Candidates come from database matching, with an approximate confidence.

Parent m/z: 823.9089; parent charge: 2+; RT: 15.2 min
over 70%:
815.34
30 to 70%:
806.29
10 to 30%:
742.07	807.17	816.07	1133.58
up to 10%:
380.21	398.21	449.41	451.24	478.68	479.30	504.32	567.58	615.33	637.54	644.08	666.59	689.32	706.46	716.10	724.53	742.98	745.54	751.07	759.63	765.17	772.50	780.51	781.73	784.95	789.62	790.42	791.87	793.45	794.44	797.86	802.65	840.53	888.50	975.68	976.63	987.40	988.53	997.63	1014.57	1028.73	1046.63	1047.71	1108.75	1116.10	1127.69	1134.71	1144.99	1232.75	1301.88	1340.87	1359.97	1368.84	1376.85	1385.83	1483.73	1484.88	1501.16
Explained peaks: b5-NH3+ at 398.21; y4+ at 504.32; y10++ at 567.58; y5-H2O+ at 615.33; y14++ at 724.53; b15-H2O++ at 742.07; b15++ or y15-H2O++ at 751.07; b9+ at 759.63; y6+ at 789.62; precursor-H2O++ at 815.34; b10-H2O+ at 840.53; y7+ at 888.50; y8+ at 975.68; y8+ isotope at 976.63; b11-NH3+ at 997.63; y9-H2O+ at 1028.73; y9+ at 1046.63; y9+ isotope at 1047.71; y10+ at 1133.58; y10+ isotope at 1134.71; y11+ at 1232.75; b14-NH3+ at 1368.84; y13+ at 1376.85; b14+ at 1385.83; b15-NH3+ at 1483.73; b15-NH3+ isotope at 1484.88
Proposed peptide: QAAGSVSASVRENQDK
Confidence in the match: 99%
Molecular formula: C65H111N23O27 | Calculated monoisotopic mass: 1645.8020 Da | Mass error: +0.8 ppm | Matched intensity: 59% | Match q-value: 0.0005 | From protein: UPF0478 protein YtxG (ytxG, P40779) | Location: 99-114 | Protein's organism: Bacillus subtilis | Neutral mass: 1645.803 Da | Residues whose order the peaks leave open: Q1-A2, G4-S5, R11-E12, N13-Q14, D15-K16

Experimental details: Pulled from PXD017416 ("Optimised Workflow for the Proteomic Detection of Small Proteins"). Material from Bacillus subtilis subsp. subtilis str. 168 was analysed. Sample details: strain: 168 trp+; material: cells; extract: Lys-C digest; method: LTQ Orbitrap Elite, CID. Ion dissociation was performed by CID. Fragment tolerance: 0.5 m/z.